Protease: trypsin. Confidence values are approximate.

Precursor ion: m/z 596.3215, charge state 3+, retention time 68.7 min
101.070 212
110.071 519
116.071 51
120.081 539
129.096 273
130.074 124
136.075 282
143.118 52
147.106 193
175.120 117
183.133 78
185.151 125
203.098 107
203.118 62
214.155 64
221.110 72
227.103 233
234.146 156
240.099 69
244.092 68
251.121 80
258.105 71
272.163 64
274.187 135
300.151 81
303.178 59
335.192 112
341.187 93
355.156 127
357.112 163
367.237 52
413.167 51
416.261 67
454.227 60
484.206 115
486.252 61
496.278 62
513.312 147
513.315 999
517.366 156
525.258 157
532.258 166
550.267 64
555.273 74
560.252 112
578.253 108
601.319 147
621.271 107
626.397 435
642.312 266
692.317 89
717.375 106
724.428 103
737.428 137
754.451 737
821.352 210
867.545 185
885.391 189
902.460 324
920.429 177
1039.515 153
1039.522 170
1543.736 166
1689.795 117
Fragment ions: Imm-Q = 101.070, Imm-F = 120.081, y1+ = 175.120, a2+ = 251.121, y2+ = 303.178, y3+ = 416.261, y4+ = 513.315, b5+ = 621.271, y5+ = 626.397, b6+ = 692.317, y6-NH3+ = 737.428, y6+ = 754.451, b7+ = 821.352, y7+ = 867.545, b8+ = 920.429
Plausible peptides:
1. FMDQVAEVIQLPLQR - 99%
PTMs: none
Formula: C80H131N21O23S
Precursor mass error: -1.2 ppm
Bond coverage: 10 of 14